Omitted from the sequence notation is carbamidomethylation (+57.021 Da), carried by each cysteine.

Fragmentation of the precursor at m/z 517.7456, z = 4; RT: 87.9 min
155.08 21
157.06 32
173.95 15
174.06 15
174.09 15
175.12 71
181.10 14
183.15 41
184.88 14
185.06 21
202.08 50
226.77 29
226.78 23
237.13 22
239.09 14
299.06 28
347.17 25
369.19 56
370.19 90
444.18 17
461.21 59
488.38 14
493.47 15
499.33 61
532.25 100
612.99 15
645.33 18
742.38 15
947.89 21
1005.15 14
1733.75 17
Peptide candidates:
1. SNGPENWHKEFPIANGDR | fairly confident
Modified residues: none
Chemical formula: C90H130N28O29
Explained intensity: 43%
Bond coverage: 7 of 17
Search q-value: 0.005
Source protein: Carbonic anhydrase 2 (Ca2, P27139)
Position in protein: 10-27
Taxon: Rattus norvegicus
Peak annotations:
y1 175.12
y3 347.17
y3++ 174.09
y4 461.21
y5 532.25
y6 645.33
y7 742.38
b2 202.08
y4-NH3 444.18
b2-NH3 185.06
int. GP 155.08

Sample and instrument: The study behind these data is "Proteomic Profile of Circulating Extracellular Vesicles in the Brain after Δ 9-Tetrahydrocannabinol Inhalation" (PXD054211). The analysed material came from Rattus norvegicus. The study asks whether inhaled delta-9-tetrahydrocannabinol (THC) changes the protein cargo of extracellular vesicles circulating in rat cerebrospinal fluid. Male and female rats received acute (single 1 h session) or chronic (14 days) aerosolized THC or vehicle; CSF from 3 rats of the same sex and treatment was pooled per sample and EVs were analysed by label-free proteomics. Conditions of this sample: strain: Wistar; material: cerebrospinal fluid extracellular vesicles; extract: size-exclusion EV isolation, RIPA lysis, tryptic digest. Digest: trypsin. Spectra were acquired on Q Exactive HF-X.